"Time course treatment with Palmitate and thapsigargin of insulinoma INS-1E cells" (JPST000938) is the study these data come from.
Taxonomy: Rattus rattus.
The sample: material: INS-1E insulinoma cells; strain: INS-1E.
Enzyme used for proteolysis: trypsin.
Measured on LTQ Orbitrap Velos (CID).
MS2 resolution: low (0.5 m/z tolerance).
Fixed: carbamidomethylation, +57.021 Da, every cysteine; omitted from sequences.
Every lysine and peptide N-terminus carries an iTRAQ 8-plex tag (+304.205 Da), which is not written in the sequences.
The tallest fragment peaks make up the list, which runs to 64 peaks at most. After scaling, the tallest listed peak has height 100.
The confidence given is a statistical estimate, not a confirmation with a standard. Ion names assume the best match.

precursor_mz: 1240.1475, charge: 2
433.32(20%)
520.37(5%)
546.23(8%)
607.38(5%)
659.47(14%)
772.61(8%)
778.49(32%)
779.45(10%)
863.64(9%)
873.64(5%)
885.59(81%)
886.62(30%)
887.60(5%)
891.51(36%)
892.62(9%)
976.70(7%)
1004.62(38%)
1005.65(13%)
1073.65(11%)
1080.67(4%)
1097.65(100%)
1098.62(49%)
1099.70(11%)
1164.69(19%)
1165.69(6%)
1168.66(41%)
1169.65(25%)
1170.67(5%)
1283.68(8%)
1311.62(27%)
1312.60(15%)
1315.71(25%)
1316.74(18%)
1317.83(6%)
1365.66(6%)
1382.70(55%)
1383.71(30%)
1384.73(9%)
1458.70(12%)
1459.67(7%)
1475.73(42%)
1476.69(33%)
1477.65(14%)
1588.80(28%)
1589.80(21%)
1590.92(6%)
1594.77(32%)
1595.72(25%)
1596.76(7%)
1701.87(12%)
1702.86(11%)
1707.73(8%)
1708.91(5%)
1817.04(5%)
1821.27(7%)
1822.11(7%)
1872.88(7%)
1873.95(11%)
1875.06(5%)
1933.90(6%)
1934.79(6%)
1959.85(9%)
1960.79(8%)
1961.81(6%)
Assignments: y9 = 1097.65 | y7 = 885.59 | b10 = 1382.70 | y9 iso1 = 1098.62 | y12 = 1475.73 | y10 = 1168.66 | b7 = 1004.62 | b6 = 891.51 | y12 iso1 = 1476.69 | b12 = 1594.77 | b5 = 778.49 | b10 iso1 = 1383.71 | y7 iso1 = 886.62 | y13 = 1588.80 | b9 = 1311.62 | y10 iso1 = 1169.65 | y11 = 1315.71 | b12 iso1 = 1595.72 | y13 iso1 = 1589.80 | b1 = 433.32 | b8 = 1164.69 | y11 iso1 = 1316.74 | b9 iso1 = 1312.60 | y5 = 659.47 | b7 iso1 = 1005.65 | y12-NH3 = 1458.70 | y14 = 1701.87 | y14 iso1 = 1702.86 | b5 iso1 = 779.45 | a6 = 863.64 | b6 iso1 = 892.62 | y17 = 1959.85 | y17 iso1 = 1960.79 | y6 = 772.61 | y4 = 546.23 | a9 = 1283.68 | y12-NH3 iso1 = 1459.67 | a7 = 976.70 | y16 = 1872.88 | b10-NH3 = 1365.66 | b8 iso1 = 1165.69 | b6-H2O = 873.64 | b2 = 520.37 | b3 = 607.38 | y9-NH3 = 1080.67
Call: QSSGNLLCFAPDLIINEQR
Reliability: 99%
Not ruled out: none found
Modifications: only the fixed ones; Elemental formula: C100[13C]7H175N30[15N]O34S; Calculated monoisotopic mass: 2478.2844 Da; Precursor error: -1.6 ppm; Explained intensity: 88%; Cleavages seen: 13 of 18; Protein match: Glucocorticoid receptor (Nr3c1, P06536); Location: 633-651; Observed mass: 2478.280 Da; Stretches of unproven order: G4-N5, P11-D12, N16-R19